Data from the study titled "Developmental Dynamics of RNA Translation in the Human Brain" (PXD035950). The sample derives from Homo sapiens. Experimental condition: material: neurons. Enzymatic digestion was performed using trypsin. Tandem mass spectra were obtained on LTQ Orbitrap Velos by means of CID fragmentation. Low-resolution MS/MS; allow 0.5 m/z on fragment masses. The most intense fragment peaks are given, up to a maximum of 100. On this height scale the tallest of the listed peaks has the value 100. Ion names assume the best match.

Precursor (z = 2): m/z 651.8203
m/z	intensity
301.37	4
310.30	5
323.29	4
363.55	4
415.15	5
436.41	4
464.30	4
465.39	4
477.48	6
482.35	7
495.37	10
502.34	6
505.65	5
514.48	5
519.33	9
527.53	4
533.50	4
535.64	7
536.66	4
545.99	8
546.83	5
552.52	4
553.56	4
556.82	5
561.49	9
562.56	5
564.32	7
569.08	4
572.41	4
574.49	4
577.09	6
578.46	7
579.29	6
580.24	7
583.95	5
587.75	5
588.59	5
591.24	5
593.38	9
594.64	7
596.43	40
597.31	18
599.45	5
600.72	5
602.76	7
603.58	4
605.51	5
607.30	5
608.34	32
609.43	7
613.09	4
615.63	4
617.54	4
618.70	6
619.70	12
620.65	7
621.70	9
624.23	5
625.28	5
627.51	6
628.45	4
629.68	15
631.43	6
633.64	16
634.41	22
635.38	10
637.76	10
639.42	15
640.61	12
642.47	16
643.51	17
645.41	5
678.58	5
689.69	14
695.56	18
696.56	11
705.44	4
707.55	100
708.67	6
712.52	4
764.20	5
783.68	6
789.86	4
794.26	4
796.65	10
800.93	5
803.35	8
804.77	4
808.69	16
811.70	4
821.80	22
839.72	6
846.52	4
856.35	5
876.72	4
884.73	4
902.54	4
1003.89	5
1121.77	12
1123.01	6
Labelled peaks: y2 310.30; b5-H2O 477.48; y4 482.35; b5 495.37; y5 596.43; y5 isotope 597.31; b6 608.34; b6 isotope 609.43; b7-H2O 689.69; y6 695.56; b7 707.55; b7 isotope 708.67; y7 808.69; b8 821.80; b11 1121.77
Interpretation: ATPPQIVNGDQY
Assignment confidence: firm
Precursor mass error: +0.7 ppm
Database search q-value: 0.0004
Protein's organism: Homo sapiens
Termini: one end was not made by the enzyme